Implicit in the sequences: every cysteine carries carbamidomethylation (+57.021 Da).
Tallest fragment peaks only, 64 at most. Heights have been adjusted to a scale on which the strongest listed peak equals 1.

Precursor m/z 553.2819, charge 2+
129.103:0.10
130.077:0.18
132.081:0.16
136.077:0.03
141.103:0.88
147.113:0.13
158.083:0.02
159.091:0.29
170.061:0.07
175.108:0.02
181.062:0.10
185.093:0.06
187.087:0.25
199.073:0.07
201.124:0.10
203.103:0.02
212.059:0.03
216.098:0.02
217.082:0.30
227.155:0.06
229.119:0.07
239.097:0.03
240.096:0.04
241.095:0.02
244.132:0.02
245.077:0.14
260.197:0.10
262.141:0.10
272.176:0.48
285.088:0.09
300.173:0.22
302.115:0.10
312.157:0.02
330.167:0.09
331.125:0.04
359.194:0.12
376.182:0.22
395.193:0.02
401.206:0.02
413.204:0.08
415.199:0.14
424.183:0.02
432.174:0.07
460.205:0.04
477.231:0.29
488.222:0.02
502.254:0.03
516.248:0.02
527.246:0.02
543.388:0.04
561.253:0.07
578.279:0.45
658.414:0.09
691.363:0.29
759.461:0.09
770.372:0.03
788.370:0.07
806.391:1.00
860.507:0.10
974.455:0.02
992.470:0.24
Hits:
#1 LWDITTNDK (confident)
Modified residues: none
Formula: C49H76N12O17
Explained intensity: 59%
Cleavages seen: 8 of 8
Protein match: Phosphoribosylaminoimidazole-succinocarboxamide synthase (purC, Q57DR3)
Position in protein: 204-212
Species: Brucella abortus
Stretches of unproven order: none
Fragment assignments: 129.103 y1-18, 147.113 y1, 159.091 W immonium, 175.108 internal TT-28, 185.093 internal TT-18, 201.124 internal DI-28, 203.103 internal TT, 216.098 internal TN, 229.119 internal DI, 244.132 y2-18, 262.141 y2, 272.176 a2, 300.173 b2, 302.115 internal WD, 312.157 internal DIT-18, 330.167 internal DIT, 331.125 internal TND, 376.182 y3, 415.199 b3, 432.174 internal TTND, 460.205 y4-17, 477.231 y4, 488.222 y8-17^2, 516.248 internal WDIT, 561.253 y5-17, 578.279 y5, 691.363 y6, 806.391 y7, 974.455 y8-18, 992.470 y8
Probable co-eluting peptide: DETTDLAVLK (2+), giving 245.077 b2, 260.197 y2, 543.388 y5, 658.414 y6, 759.461 y7, 860.507 y8

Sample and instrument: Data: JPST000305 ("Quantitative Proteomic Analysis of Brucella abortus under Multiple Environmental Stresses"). Organism: Brucella abortus. The digest was prepared with trypsin. Analysis was carried out on Q Exactive.